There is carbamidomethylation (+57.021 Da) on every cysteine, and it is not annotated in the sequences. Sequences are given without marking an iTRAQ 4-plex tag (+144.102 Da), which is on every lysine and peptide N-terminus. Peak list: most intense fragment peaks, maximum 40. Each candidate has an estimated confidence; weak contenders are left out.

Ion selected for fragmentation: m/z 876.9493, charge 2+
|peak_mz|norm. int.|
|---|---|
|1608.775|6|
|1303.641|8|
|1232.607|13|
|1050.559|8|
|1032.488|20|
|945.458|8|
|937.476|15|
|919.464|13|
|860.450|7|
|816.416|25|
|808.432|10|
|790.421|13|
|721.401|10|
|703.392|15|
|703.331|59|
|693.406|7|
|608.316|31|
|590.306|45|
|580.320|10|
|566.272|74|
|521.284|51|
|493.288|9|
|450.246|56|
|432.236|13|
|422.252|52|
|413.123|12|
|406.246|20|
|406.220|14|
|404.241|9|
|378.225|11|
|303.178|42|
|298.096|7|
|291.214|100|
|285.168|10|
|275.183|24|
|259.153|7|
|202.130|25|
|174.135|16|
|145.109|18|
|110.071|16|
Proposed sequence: GTFASLSELHCDK [good, 90%]
Mods: only the fixed ones; Formula: C70[13C]6H121N19[15N]2O24S; Calculated monoisotopic mass: 1751.8756 Da; Mass error: +4.8 ppm; Intensity explained: 94%; Bond coverage: 12 of 12; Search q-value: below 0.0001; Observed mass: 1751.884 Da
Peak identities:
110.07 immonium H
145.11 intact tag
174.14 a1
202.13 b1
275.18 a2
285.17 b2-H2O
291.21 y1
298.10 int. HC
303.18 b2
406.25 y2
413.12 int. HCD
422.25 a3
432.24 b3-H2O
450.25 b3
493.29 a4
521.28 b4
566.27 y3
580.32 a5
590.31 b5-H2O
608.32 b5
693.41 a6
703.33 y4
703.39 b6-H2O
721.40 b6
790.42 b7-H2O
808.43 b7
816.42 y5
919.46 b8-H2O
937.48 b8
945.46 y6
1032.49 y7
1050.56 b9
1232.61 y9
1303.64 y10

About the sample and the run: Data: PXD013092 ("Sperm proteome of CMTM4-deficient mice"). The sample analysed here came from Mus musculus. Sample conditions: material: sperm; itraq mix: Cmtm4 knockout and wild type. Proteins were digested with trypsin. The mass spectrometer used for acquisition was Q Exactive.